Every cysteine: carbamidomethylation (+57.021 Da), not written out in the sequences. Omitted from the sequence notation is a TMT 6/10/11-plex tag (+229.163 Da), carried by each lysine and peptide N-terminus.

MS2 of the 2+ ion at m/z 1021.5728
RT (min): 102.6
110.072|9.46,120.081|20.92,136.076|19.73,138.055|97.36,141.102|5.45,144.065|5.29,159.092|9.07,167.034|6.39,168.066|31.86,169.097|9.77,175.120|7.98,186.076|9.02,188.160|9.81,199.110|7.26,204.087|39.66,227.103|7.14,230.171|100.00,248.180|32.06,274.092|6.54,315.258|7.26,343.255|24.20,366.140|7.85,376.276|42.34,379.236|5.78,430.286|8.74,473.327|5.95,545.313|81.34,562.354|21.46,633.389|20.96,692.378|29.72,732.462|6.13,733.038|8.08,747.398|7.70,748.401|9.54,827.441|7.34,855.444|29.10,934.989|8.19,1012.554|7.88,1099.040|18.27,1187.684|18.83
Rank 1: ISDFYPSGLTVAWK
How sure: 99%
Alternative assignments: none found
PTMs: only the fixed ones
Precursor mass error: +1.0 ppm
Share of listed intensity explained: 55%
Bond coverage: 9 of 13
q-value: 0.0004
Residues whose order the peaks leave open: P6-T10
Fragment annotation: 230.171: tag ion | 545.313: b3 | 376.276: y1 | 692.378: b4 | 855.444: b5 | 343.255: b1 | 562.354: y2 | 633.389: y3 | 120.081: imm. F | 136.076: imm. Y | 1187.684: y9 | 159.092: imm. W | 430.286: b2 | 1012.554: p-H2O++ | 315.258: a1 | 732.462: y4

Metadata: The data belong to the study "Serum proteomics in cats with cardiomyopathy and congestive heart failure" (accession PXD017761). The sample was taken from Felis catus. Recorded for this sample: material: serum. The protease here was trypsin. The measurements were made on Q Exactive.